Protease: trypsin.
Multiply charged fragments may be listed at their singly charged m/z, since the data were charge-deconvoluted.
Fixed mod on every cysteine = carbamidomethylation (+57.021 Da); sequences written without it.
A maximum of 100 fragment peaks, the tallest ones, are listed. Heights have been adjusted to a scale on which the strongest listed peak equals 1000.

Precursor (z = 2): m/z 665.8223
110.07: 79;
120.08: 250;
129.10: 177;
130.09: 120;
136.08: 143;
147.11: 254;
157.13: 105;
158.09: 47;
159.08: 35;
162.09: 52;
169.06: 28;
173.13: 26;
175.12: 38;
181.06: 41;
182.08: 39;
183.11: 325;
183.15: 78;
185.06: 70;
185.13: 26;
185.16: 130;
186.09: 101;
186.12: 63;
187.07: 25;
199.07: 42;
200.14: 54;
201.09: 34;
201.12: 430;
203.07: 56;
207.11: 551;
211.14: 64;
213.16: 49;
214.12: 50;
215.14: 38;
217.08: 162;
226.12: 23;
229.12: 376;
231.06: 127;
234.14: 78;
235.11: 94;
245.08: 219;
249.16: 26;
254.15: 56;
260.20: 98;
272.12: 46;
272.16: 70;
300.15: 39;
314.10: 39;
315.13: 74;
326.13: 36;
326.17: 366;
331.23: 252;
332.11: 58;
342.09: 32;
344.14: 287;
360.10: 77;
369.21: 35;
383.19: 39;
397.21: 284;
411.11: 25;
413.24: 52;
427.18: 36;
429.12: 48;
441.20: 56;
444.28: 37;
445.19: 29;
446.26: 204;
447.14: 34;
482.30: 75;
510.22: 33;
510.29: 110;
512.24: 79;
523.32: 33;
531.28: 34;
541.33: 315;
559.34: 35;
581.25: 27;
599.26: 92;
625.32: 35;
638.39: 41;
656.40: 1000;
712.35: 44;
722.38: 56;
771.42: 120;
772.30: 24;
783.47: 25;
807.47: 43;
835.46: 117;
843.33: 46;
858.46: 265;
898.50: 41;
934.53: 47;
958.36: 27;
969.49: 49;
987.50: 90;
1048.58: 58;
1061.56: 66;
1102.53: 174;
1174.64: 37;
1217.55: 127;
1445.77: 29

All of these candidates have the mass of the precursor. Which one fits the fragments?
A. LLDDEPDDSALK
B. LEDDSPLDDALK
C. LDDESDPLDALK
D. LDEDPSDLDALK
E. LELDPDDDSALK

Best fit: C
The matched b and y ions number 4 for A, 7 for B, 14 for C, 10 for D and 4 for E.

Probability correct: 0.99
Fragment assignments:
- y1, 147.11
- y2, 260.20
- y3, 331.23
- y4, 446.26
- y5, 559.34
- y6, 656.40
- y7, 771.42
- y8, 858.46
- y9, 987.50
- y10, 1102.53
- y11, 1217.55
- b2, 229.12
- b3, 344.14
- b7, 772.30
- y1-H2O, 129.10
- y1-NH3, 130.09
- y5-H2O, 541.33
- y6-H2O, 638.39
- y9-H2O, 969.49
- b3-H2O, 326.13
- a2, 201.12
- internal-AL-CO, 157.13
- internal-DA-CO, 159.08
- internal-PL-CO, 183.15
- internal-SD-H2O, 185.06
- internal-AL, 185.13
- internal-DA, 187.07
- internal-ES-H2O, 199.07
- internal-SD, 203.07
- internal-PL, 211.14
- internal-ES, 217.08
- internal-DD, 231.06
- internal-DE, 245.08
- internal-LDA, 300.15
- internal-DES-H2O, 314.10
- internal-DPL, 326.17
- internal-DES, 332.11
- internal-DDE-H2O, 342.09
- internal-DDE, 360.10
- internal-PLDA, 397.21
- internal-LDAL, 413.24
- internal-DPLD, 441.20
- internal-DDES, 447.14
- internal-PLDAL, 510.29